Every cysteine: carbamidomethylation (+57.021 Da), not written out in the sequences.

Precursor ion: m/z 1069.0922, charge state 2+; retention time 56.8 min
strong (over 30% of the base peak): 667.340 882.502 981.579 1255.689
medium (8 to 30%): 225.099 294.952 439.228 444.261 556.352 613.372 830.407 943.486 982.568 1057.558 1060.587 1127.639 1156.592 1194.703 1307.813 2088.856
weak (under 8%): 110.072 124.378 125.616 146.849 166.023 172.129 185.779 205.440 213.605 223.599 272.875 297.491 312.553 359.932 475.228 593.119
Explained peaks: y5 at 556.35, y6 at 613.37, y9 at 882.50, y10 at 981.58, y12 at 1194.70, b2 at 225.10, b4 at 439.23, b6 at 667.34, b7 at 830.41, b8 at 943.49, b10 at 1156.59, b11 at 1255.69, precursor-NH3^2+ at 1060.59, immonium H at 110.07
Candidate peptides:
1. HSTILDYINVVPTAGPLAQK | 90%
Modifications: none | Molecular formula: C97H157N25O29 | Mass error: +5.6 ppm | From protein: Sialic acid-binding Ig-like lectin 10 (SIGLEC10, Q96LC7) | Position in protein: 591-610 | Protein's organism: Homo sapiens | Observed mass: 2136.170 Da | Order not shown by the fragments: H1-S2, T3-I4, L5-D6, N9-V10, P12-A14, P16-K20

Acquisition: The sample was prepared from Homo sapiens. The digest was prepared with trypsin. Frag. method: HCD.